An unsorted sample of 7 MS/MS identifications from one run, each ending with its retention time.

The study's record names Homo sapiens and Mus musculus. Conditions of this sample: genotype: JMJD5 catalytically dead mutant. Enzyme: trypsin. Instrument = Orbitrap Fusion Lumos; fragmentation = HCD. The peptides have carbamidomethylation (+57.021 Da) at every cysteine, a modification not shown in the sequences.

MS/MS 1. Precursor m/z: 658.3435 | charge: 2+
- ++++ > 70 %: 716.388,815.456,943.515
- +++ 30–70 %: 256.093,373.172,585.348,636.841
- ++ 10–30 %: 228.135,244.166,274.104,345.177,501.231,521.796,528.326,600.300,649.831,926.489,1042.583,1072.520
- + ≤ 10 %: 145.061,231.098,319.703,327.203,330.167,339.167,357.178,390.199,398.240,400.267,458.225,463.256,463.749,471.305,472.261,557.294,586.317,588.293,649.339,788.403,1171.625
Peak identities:
* 244.166 = y2
* 400.267 = y3
* 471.305 = y4
* 528.326 = y5
* 585.348 = y6
* 716.388 = y7
* 815.456 = y8
* 943.515 = y9
* 472.261 = y9(2+)
* 1042.583 = y10
* 521.796 = y10(2+)
* 1171.625 = y11
* 586.317 = y11(2+)
* 145.061 = b1
* 274.104 = b2
* 373.172 = b3
* 501.231 = b4
* 600.300 = b5
* 1072.520 = b10
* 926.489 = y9-NH3
* 463.749 = y9-NH3(2+)
* 256.093 = b2-H2O
* 345.177 = a3
* 649.339 = prec-H2O(2+)
* 649.831 = prec-NH3(2+)
* 228.135 = internal-VQ
* 327.203 = internal-VQV
* 339.167 = internal-EVQ-H2O
* 357.178 = internal-EVQ
Match: [+43.0058]-TEVQVMGGARPK
Chance of being right: 90%
Retention time: 27.4 min

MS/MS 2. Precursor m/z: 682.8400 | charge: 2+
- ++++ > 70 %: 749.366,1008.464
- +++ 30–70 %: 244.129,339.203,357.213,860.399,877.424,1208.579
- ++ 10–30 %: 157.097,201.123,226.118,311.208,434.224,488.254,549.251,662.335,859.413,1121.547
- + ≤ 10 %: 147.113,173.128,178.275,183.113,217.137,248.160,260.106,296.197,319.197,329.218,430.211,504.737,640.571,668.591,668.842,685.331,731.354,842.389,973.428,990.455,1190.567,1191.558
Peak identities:
* 147.113 = y1
* 248.160 = y2
* 319.197 = y3
* 434.224 = y4
* 549.251 = y5
* 662.335 = y6
* 749.366 = y7
* 877.424 = y8
* 1008.464 = y9
* 504.737 = y9(2+)
* 1121.547 = y10
* 1208.579 = y11
* 157.097 = b1
* 244.129 = b2
* 357.213 = b3
* 488.254 = b4
* 731.354 = y7-H2O
* 859.413 = y8-H2O
* 860.399 = y8-NH3
* 430.211 = y8-H2O(2+)
* 990.455 = y9-H2O
* 1190.567 = y11-H2O
* 1191.558 = y11-NH3
* 226.118 = b2-H2O
* 339.203 = b3-H2O
* 685.331 = b6-H2O
* 329.218 = a3
* 173.128 = internal-SL-CO
* 183.113 = internal-SL-H2O
* 201.123 = internal-SL
* 260.106 = internal-MQ
Match: [+43.0058]-LSLMQSLDDATK
Chance of being right: 85%
Retention time: 50.9 min

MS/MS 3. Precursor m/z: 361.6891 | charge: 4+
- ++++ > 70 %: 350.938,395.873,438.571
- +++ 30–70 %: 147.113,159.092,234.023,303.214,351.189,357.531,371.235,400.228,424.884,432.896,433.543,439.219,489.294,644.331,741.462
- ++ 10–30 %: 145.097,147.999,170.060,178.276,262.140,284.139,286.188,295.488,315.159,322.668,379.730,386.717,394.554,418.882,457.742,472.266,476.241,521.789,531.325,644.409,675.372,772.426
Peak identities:
* 147.113 = y1
* 303.214 = y2
* 489.294 = y3
* 675.372 = y4
* 772.426 = y5
* 386.717 = y5(2+)
* 521.789 = y7(2+)
* 400.228 = y8(3+)
* 438.571 = y9(3+)
* 286.188 = y2-NH3
* 472.266 = y3-NH3
* 159.092 = W immonium
Match: [+43.0058]-SDRNRPWWRK
Chance of being right: 85%
Retention time: 23.6 min

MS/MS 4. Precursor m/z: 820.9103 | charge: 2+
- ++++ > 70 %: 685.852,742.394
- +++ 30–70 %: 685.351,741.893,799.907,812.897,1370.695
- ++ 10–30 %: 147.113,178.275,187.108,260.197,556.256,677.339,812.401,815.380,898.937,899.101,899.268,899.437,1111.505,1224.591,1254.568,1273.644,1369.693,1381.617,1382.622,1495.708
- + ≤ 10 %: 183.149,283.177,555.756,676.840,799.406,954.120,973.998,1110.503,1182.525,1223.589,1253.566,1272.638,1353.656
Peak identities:
* 147.113 = y1
* 260.197 = y2
* 1272.638 = y10
* 1369.693 = y11
* 685.351 = y11(2+)
* 741.893 = y12(2+)
* 1182.525 = b9
* 1253.566 = b10
* 1381.617 = b11
* 676.840 = y11-NH3(2+)
* 812.401 = prec-NH3(2+)
* 677.339 = y11-NH3(2+) isotope
* 1254.568 = b10 isotope
* 1273.644 = y10 isotope
Match: [+43.0058]-DIPSFERYMAQLK
Chance of being right: 85%
Retention time: 48.3 min

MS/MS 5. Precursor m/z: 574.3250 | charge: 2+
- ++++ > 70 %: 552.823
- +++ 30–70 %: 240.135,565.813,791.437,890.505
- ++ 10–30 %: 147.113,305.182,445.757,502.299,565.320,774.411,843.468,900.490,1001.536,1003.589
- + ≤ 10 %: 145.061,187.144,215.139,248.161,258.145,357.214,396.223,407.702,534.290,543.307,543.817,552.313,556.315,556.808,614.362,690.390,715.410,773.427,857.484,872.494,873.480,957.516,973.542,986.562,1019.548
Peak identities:
* 147.113 = y1
* 248.161 = y2
* 305.182 = y3
* 534.290 = y5
* 690.390 = y6
* 791.437 = y7
* 396.223 = y7(2+)
* 890.505 = y8
* 445.757 = y8(2+)
* 1003.589 = y9
* 502.299 = y9(2+)
* 145.061 = b1
* 258.145 = b2
* 357.214 = b3
* 614.362 = b5
* 715.410 = b6
* 843.468 = b7
* 900.490 = b8
* 1001.536 = b9
* 773.427 = y7-H2O
* 774.411 = y7-NH3
* 872.494 = y8-H2O
* 873.480 = y8-NH3
* 986.562 = y9-NH3
* 240.135 = b2-H2O
* 973.542 = a9
* 565.320 = prec-H2O(2+)
* 565.813 = prec-NH3(2+)
Match: [+43.0058]-TLVTRTQGTK
Chance of being right: 90%
Retention time: 21.7 min

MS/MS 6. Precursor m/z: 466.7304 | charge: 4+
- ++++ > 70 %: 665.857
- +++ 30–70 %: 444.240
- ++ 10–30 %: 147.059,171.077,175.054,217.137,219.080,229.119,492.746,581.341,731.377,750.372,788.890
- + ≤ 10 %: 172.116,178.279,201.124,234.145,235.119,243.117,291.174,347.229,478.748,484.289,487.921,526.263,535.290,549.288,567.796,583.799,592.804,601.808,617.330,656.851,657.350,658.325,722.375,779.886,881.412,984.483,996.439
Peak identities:
* 234.145 = y2
* 347.229 = y3
* 484.289 = y4
* 581.341 = y5
* 291.174 = y5(2+)
* 567.796 = y9(2+)
* 617.330 = y10(2+)
* 665.857 = y11(2+)
* 444.240 = y11(3+)
* 731.377 = y12(2+)
* 487.921 = y12(3+)
* 788.890 = y13(2+)
* 526.263 = y13(3+)
* 175.054 = b1
* 656.851 = y11-H2O(2+)
* 657.350 = y11-NH3(2+)
* 722.375 = y12-H2O(2+)
* 779.886 = y13-H2O(2+)
* 147.059 = a1
* 201.124 = internal-LS
* 229.119 = internal-ID
* 235.119 = internal-HP
* 750.372 = internal-PVERMH
Match: [+43.0058]-MIDMPVERMHPHLSK
Chance of being right: 85%
Retention time: 36.5 min

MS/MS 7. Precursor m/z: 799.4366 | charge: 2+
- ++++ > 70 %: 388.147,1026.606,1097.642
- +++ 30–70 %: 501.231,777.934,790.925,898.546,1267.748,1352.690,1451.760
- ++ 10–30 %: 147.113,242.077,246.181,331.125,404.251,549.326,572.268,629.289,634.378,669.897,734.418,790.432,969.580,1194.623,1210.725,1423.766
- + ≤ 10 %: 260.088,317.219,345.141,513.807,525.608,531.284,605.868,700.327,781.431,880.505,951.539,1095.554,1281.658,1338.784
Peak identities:
* 147.113 = y1
* 246.181 = y2
* 317.219 = y3
* 404.251 = y4
* 898.546 = y9
* 969.580 = y10
* 1026.606 = y11
* 513.807 = y11(2+)
* 1097.642 = y12
* 549.326 = y12(2+)
* 1210.725 = y13
* 605.868 = y13(2+)
* 1267.748 = y14
* 634.378 = y14(2+)
* 1338.784 = y15
* 669.897 = y15(2+)
* 734.418 = y16(2+)
* 260.088 = b2
* 331.125 = b3
* 388.147 = b4
* 501.231 = b5
* 572.268 = b6
* 629.289 = b7
* 700.327 = b8
* 1095.554 = b12
* 1194.623 = b13
* 1281.658 = b14
* 1352.690 = b15
* 1451.760 = b16
* 242.077 = b2-H2O
* 1423.766 = a16
* 790.432 = prec-H2O(2+)
* 790.925 = prec-NH3(2+)
Match: [+43.0058]-SEAGLAGAPARAVSAVK
Chance of being right: 90%
Retention time: 33.9 min